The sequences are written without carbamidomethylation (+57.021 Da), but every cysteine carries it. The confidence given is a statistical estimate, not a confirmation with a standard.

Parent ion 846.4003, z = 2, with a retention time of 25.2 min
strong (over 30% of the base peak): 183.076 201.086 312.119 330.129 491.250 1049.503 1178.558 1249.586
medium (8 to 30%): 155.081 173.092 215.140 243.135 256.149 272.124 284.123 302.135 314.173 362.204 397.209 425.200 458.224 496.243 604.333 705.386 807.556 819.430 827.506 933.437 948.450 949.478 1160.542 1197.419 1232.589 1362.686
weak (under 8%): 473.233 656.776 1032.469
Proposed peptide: EAEIAETENTLENTK
Confidence: near certain, 99%
PTMs: none
Precursor error: -2.2 ppm
Cleavages seen: 11 of 14
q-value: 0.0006
Measured neutral mass: 1690.786 Da
Peak annotations:
173.092,a2
183.076,b2-H2O
201.086,b2
215.140,int. TL
243.135,int. EI
302.135,a3
312.119,b3-H2O
314.173,int. AEI
330.129,b3
362.204,y3
425.200,b4-H2O
458.224,int. ENTL
473.233,y4-H2O
491.250,y4
496.243,b5-H2O
604.333,y5
705.386,y6
819.430,y7
948.450,y8
1032.469,y9-NH3
1049.503,y9
1160.542,y10-H2O
1178.558,y10
1249.586,y11
1362.686,y12

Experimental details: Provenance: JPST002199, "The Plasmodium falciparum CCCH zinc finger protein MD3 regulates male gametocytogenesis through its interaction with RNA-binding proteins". Sample details: organism: Plasmodium falciparum. Digestion enzyme: trypsin. The spectra were recorded with HCD fragmentation.